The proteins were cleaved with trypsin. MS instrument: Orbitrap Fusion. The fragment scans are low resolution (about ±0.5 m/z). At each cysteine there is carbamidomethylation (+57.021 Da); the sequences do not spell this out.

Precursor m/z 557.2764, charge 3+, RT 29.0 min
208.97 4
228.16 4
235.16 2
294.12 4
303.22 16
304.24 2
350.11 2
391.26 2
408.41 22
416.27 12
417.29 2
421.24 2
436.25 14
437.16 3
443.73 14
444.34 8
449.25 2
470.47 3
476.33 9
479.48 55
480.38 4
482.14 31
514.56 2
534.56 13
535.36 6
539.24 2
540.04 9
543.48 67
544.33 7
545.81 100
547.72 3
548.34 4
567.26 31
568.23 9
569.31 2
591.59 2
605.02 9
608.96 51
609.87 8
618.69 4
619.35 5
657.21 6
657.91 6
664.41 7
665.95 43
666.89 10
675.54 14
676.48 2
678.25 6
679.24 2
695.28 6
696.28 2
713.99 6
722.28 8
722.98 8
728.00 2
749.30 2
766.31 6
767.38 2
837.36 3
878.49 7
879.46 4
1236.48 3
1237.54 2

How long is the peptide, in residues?
15 residues in total.

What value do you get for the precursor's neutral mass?
By the relation M = (m/z − 1.00728) × 3, M is 1668.807 Da.

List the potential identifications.
EPLNMQAAHDFIGAR (99%)

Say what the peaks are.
[(303.22, "y3"), (416.27, "y4"), (678.25, "y6"), (408.41, "y7++"), (443.73, "y8++"), (479.48, "y9++"), (543.48, "y10++"), (608.96, "y11++"), (665.95, "y12++"), (722.28, "y13++"), (482.14, "y13+++"), (228.16, "y2-H2O"), (534.56, "y10-H2O++"), (436.25, "b4-H2O"), (567.26, "b5-H2O"), (695.28, "b6-H2O"), (766.31, "b7-H2O"), (837.36, "b8-H2O"), (1236.48, "b11-H2O"), (675.54, "b12-H2O++"), (417.29, "y4 M+1"), (568.23, "b5-H2O M+1"), (679.24, "y6 M+1")]

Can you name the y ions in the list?
y3, y4, y6, y7, y8, y9, y10, y11, y12 and y13.